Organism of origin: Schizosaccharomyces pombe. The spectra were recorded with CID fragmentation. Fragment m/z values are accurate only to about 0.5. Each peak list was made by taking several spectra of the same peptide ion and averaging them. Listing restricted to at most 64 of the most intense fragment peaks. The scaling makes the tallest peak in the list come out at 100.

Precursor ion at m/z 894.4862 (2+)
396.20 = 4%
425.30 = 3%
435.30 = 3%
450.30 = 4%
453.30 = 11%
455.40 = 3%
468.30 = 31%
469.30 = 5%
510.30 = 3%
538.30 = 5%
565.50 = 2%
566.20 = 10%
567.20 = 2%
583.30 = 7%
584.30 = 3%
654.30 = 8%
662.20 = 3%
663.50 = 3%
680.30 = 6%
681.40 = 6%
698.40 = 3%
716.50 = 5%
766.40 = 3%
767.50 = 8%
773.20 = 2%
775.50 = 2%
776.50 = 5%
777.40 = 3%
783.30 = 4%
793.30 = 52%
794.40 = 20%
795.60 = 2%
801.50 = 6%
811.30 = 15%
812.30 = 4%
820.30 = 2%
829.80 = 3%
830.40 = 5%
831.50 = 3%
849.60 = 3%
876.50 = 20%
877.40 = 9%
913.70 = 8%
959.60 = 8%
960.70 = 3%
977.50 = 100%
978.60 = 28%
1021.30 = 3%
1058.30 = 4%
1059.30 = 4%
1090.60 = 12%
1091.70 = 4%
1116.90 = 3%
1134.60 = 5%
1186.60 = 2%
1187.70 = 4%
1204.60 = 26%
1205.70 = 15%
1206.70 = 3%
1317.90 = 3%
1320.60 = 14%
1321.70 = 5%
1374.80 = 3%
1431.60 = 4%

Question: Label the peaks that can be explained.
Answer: 396.20 is b5-H2O, 450.30 is y4-H2O, 453.30 is b6-H2O, 468.30 is y4, 469.30 is y4 iso1, 566.20 is y5-NH3 or b7-H2O, 583.30 is y5, 584.30 is b7, 654.30 is y6, 680.30 is b8-H2O, 698.40 is b8, 716.50 is y14++, 767.50 is y7, 793.30 is b9-H2O, 801.50 is y16++, 811.30 is b9, 812.30 is b9 iso1, 959.60 is y9-H2O, 960.70 is y9-H2O iso1, 977.50 is y9, 978.60 is y9 iso1, 1090.60 is y10, 1091.70 is y10 iso1, 1134.60 is b12, 1186.60 is y11-H2O, 1204.60 is y11, 1205.70 is b13, 1206.70 is b13 iso1, 1320.60 is b14, 1321.70 is b14 iso1, 1374.80 is y13

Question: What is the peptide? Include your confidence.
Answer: EGGLGGINIPLLADPSHK
How sure: near certain, 99%
Other contenders: -

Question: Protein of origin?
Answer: Peroxiredoxin tpx1 (tpx1, O74887), residues 90 to 107.

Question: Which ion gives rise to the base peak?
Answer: The signal at m/z 977.50 is annotated y9: the last 9 residues (PLLADPSHK), charge 1+.